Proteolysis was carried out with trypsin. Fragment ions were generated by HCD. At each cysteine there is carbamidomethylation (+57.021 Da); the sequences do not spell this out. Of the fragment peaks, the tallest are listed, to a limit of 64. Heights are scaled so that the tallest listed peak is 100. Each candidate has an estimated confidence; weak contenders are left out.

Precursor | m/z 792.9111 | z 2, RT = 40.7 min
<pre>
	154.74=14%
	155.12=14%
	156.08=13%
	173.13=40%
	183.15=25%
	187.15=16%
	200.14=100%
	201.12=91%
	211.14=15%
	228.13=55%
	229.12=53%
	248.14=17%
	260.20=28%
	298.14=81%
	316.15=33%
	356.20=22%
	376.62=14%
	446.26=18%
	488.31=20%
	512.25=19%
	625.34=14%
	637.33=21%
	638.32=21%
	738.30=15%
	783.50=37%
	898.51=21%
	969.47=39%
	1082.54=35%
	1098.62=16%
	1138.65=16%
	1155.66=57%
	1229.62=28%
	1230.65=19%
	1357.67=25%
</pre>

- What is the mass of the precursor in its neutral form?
  From (m/z − 1.00728) × 2 we get 1583.808 Da.

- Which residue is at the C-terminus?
  Lysine, i.e. K.

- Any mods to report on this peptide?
  No, nothing to report.

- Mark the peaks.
  y4 = 512.25, y5 +L = 625.34, y8 +NTE = 969.47, y9 +L = 1082.54, y10 +F = 1229.62, y11 +Q = 1357.67, b2 +NI = 228.13, b3 +Q = 356.20, a2 = 200.14

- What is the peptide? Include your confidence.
  NIQFLNTELFSMK (99%)

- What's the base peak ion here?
  The peak at m/z 200.14 is the ion a2, which here means the first 2 residues (NI), charge 1+, minus CO.

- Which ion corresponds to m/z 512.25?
  For m/z 512.25, the assignment is y4: the last 4 residues (FSMK), charge 1+.

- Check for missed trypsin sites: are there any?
  Zero missed sites.

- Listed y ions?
  y4, y5, y8, y9, y10 and y11.